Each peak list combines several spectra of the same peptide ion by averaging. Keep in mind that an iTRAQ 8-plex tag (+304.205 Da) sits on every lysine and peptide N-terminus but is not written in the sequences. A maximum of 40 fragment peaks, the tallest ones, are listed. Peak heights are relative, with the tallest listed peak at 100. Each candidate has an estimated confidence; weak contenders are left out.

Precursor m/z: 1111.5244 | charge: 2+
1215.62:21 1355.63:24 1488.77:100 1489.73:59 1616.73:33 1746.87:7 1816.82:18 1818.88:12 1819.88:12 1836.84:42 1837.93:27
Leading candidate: TAENFANYTGDQGYPGGR [90%]
Mods: only the fixed ones
Theoretical neutral mass: 2221.0343 Da
Intensity explained: 98%
Backbone bonds with an ion: 6 of 17
Explained peaks:
1215.62 → b8
1355.63 → y13
1488.77 → b11
1489.73 → b11 M+1
1616.73 → y15
1816.82 → y17
1818.88 → b14-H2O
1819.88 → b14-H2O M+1
1836.84 → b14
1837.93 → b14 M+1

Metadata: Species: Arabidopsis thaliana. Fragmentation | CID. Low-resolution MS/MS; allow 0.5 m/z on fragment masses.